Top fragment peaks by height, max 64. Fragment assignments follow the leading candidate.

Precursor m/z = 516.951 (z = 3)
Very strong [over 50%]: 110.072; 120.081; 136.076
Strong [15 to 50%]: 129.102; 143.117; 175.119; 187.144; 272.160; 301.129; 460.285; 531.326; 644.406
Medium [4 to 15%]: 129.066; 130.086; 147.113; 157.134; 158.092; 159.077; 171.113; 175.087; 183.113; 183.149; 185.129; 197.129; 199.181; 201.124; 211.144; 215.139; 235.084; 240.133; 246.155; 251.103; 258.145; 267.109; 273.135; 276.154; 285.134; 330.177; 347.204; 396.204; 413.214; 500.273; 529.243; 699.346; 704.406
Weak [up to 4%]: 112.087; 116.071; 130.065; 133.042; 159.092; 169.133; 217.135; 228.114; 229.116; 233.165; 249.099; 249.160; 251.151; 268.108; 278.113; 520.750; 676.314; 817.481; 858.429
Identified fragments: 175.12 is y_1, 246.16 is y_2, 347.20 is y_3, 460.29 is y_4, 531.33 is y_5, 644.41 is y_6, 159.08 is b_2, 272.16 is b_3, 500.27 is b_5, 158.09 is y_1-NH3, 330.18 is y_3-NH3, 112.09 is Imm-R-NH3, 136.08 is Imm-Y
Possible identities:
1) TGLIDYNQLALTAR | 99%
PTMs: none
Chemical formula: C68H113N19O22
Calculated mass: 1547.8308 Da
Matched intensity: 31%
Bonds covered: 9 of 13
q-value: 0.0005
From protein: Serine hydroxymethyltransferase, mitochondrial (SHMT2, P34897)
Protein's organism: Homo sapiens
Precursor neutral mass: 1547.831 Da
Residues the ladder does not order: T1-G2, I4-D5, Y6-Q8

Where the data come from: Organism of origin: Homo sapiens. Conditions of this sample: strain: VM-CUB-1; material: cultured cells; genotype: empty vector control; health: urothelial carcinoma; medium: DMEM GlutaMAX with 10% fetal calf serum. Protein digestion was performed with trypsin. Peptides were fragmented with HCD and the spectra were recorded on Q Exactive.